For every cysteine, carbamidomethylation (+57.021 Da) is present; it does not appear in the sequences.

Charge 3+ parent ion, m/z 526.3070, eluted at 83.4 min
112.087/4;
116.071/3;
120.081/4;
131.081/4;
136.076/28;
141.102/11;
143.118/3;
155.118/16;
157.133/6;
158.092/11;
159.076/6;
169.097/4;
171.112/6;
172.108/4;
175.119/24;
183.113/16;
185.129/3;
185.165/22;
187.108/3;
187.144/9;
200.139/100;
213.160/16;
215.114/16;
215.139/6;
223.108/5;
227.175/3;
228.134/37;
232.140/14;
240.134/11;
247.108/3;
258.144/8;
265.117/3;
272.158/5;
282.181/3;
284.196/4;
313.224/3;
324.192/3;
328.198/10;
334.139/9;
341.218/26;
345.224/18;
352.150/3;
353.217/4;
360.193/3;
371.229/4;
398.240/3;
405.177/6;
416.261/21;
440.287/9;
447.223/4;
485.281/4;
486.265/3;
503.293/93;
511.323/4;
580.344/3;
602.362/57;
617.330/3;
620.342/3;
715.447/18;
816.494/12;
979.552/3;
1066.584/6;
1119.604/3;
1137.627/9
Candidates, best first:
1. NILVASYTLVSAIGR - 99%
Modifications: none
Formula: C71H121N19O21
Error: +0.5 ppm
Matched intensity: 88%
Backbone bonds with an ion: 13 of 14
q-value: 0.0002
Neutral mass: 1575.899 Da
Peaks accounted for: a_2 (200.139), y_5 (503.293), y_6 (602.362), b_2 (228.134), Y immonium (136.076), b_3 (341.218), y_1 (175.119), int LV-28 (185.165), y_4 (416.261), y_7 (715.447), y_3 (345.224), y_2-17 (215.114), int LV (213.160), y_2 (232.140), y_8 (816.494), y_1-17 (158.092), int VAS-18 (240.134), y_3-17 (328.198), int TL-28 (187.144), y_11 (1137.627), int SYT-18 (334.139), b_4 (440.287), int VAS (258.144), int AI-28 (157.133), int AS (159.076), int TL (215.139), int VA (171.112), y_10 (1066.584), int SAI (272.158), int VS-18 (169.097), int LVA (284.196), R-17 immonium (112.087), y_5-18 (485.281), int AS-28 (131.081), int LVAS (371.229), b_5 (511.323), int SYT (352.150), y_5-17 (486.265), int YT-18 (247.108), a_3 (313.224), int IL (227.175), int VA-28 (143.118), y_9 (979.552), int YT (265.117), int VS (187.108), int AI (185.129), b_6-18 (580.344), b_3-17 (324.192)

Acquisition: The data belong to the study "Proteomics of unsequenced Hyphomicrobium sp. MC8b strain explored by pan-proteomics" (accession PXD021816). Sample origin: Hyphomicrobium sp. MC8b. Recorded for this sample: strain: MC8b; material: cells; medium: mineral minimal medium; time: exponential phase; genome: PRJEB40967. The proteins were cleaved with trypsin. Data were collected on Q Exactive HF.